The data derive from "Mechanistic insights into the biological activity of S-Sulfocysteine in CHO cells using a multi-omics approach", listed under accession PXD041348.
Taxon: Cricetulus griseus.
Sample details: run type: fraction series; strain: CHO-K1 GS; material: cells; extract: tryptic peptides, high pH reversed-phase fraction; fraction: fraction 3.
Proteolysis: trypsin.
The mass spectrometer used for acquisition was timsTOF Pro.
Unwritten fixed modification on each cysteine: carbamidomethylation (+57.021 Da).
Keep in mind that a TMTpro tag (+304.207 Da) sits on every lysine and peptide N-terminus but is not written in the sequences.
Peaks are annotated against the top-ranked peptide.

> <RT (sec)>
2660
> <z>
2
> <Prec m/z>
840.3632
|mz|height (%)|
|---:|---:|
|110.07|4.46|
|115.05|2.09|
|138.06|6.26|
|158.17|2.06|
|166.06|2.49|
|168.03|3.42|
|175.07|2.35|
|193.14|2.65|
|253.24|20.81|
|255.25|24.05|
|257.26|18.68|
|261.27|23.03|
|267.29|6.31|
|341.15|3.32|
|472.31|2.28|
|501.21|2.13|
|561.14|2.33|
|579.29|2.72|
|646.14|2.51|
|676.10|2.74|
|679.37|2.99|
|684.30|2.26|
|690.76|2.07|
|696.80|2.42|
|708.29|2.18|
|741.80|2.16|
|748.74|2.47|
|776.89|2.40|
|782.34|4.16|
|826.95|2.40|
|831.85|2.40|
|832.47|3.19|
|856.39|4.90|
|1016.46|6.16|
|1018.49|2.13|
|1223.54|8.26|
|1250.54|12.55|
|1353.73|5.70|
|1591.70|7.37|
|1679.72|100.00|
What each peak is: 110.07 = immonium H, 579.29 = b2, 831.85 = parent-NH3²⁺, 856.39 = b4, 1250.54 = b7, 1679.72 = parent
Proposed peptide: CNYNCPHPNEA, low, 45%
Observed mass: 1678.712 Da